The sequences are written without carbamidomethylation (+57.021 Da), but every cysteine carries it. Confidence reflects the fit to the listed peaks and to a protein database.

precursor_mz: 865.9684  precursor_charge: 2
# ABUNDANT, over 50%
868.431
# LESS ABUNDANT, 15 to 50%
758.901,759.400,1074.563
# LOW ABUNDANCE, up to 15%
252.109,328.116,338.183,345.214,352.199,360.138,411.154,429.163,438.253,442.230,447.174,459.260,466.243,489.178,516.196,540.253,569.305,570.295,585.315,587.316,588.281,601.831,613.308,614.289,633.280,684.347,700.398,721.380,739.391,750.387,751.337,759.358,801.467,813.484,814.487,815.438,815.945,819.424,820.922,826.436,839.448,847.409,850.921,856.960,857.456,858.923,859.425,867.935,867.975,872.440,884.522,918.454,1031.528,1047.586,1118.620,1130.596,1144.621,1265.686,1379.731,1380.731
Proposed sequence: TIHNFAYAILQNPTK
Probability: 99%
Lower-ranked matches: -
Mass error: +4.1 ppm | Bond coverage: 12 of 14
Matched peaks: 345.21 y3 | 352.20 b3 | 442.23 y4-NH3 | 459.26 y4 | 466.24 b4 | 569.31 y5-H2O | 570.30 y5-NH3 | 585.32 a5 | 587.32 y5 | 613.31 b5 | 684.35 b6 | 700.40 y6 | 750.39 y13-NH3++ | 758.90 y13++ | 759.40 y13++ iso1 | 813.48 y7 | 814.49 y7 iso1 | 815.44 y14++ | 815.95 y14++ iso1 | 847.41 b7 | 856.96 precursor-H2O++ | 857.46 precursor-NH3++ | 884.52 y8 | 918.45 b8 | 1031.53 b9 | 1047.59 y9 | 1118.62 y10 | 1144.62 b10 | 1265.69 y11 | 1379.73 y12 | 1380.73 y12 iso1

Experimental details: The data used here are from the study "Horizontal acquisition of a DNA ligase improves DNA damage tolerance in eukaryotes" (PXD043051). The sample was obtained from Adineta vaga. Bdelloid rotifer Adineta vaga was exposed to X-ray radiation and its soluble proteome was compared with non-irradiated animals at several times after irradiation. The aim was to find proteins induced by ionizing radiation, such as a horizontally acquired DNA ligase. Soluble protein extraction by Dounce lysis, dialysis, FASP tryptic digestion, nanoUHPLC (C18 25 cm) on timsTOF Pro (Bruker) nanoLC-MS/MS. Conditions of this sample: material: whole animal soluble protein extract. Cleavage enzyme: trypsin. The instrument was timsTOF Pro.